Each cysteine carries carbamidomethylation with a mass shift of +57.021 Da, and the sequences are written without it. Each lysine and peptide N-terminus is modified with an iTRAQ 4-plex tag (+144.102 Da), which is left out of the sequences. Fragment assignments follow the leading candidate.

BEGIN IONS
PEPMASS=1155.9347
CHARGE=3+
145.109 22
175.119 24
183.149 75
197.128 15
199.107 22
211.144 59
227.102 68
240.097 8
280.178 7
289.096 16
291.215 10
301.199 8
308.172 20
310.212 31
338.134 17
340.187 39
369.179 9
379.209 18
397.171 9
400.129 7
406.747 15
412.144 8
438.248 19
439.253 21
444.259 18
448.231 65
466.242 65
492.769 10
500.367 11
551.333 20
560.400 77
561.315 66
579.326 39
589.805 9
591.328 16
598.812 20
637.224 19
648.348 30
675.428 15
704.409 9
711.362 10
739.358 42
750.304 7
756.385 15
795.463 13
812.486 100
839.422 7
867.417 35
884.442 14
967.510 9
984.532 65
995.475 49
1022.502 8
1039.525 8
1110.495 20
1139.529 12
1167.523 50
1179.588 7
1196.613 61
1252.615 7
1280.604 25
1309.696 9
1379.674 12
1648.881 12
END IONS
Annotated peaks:
mz,ion
175.12,y(1) +R
560.40,y(3) +LK
675.43,y(4) +D
812.49,y(5) +H
406.75,y(5)(2+)
984.53,y(7) +GD
492.77,y(7)(2+)
1196.61,y(9) +PD
598.81,y(9)(2+)
1309.70,y(10) +L
1648.88,y(13) +PEI
308.17,b(1) +Y
379.21,b(2) +A
466.24,b(3) +S
579.33,b(4) +I
739.36,b(5) +C
867.42,b(6) +Q
995.48,b(7) +Q
1110.50,b(8) +N(deam)
1167.52,b(9) +G
1280.60,b(10) +I
1379.67,b(11) +V
795.46,y(5)-NH3
967.51,y(7)-NH3
1179.59,y(9)-NH3
589.81,y(9)-H2O(2+)
448.23,b(3)-H2O
561.32,b(4)-H2O
280.18,a(1)
438.25,a(3)
551.33,a(4)
711.36,a(5)
839.42,a(6)
1139.53,a(9)
1252.62,a(10)
183.15,internal PI-CO
197.13,internal VP
199.11,internal EP-CO
211.14,internal PI
227.10,internal EP
289.10,internal CQ
310.21,internal IVP
340.19,internal PEI
439.25,internal PIVE
637.22,internal PDGDHD
145.11,tag ion
Likeliest peptide: YASICQQN(deam)GIVPIVEPEILPDGDHDLKR
Confidence in the match: 98%
Modified residues: deamidation on N8
Calculated monoisotopic mass: 3464.7853 Da
Backbone bonds with an ion: 19 of 27

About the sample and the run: Species of origin: Mus musculus. Sample details: material: sperm; itraq mix: Cmtm4 knockout and wild type. The digesting enzyme was trypsin. MS used: Q Exactive.